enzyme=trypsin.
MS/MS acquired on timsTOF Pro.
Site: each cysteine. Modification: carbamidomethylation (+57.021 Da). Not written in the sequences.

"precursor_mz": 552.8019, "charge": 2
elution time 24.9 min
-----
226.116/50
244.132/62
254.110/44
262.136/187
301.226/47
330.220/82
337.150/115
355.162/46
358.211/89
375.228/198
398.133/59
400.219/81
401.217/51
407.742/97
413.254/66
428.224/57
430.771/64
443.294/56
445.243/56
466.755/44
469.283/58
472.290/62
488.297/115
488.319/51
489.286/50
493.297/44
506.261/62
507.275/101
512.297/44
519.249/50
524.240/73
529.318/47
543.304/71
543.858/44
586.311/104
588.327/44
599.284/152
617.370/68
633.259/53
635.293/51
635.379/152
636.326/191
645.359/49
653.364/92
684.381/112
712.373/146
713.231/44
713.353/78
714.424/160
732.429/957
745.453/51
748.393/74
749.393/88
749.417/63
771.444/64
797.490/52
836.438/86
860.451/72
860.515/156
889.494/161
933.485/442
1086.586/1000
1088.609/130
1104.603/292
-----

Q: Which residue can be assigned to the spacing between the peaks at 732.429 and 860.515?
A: The gap amounts to 128.086; the matching residue is lysine (K) at residue mass 128.095.

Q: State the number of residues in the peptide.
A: 9 residues in total.

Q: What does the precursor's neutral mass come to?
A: In daltons, 1103.589, from (m/z − 1.00728) × 2.

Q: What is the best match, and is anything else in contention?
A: EDKPFILDK [99%]

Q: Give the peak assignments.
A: y2-H2O (244.132), y2 (262.136), b3-H2O (355.162), y6-NH3^2 (358.211), y3 (375.228), y7^2 (430.771), b5-H2O (599.284), y5-H2O (617.370), y5 (635.379), b6-H2O (712.373), b6-NH3 (713.353), y6-H2O (714.424), y6 (732.429), y7 (860.515), parent (1104.603)

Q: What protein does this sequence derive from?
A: Lipoprotein (BruAb1_1958, Q57AS2), residues 52 to 60.

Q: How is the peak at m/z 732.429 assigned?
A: The peak at m/z 732.429 is assigned to y6, which represents the last 6 residues (PFILDK), charge 1+.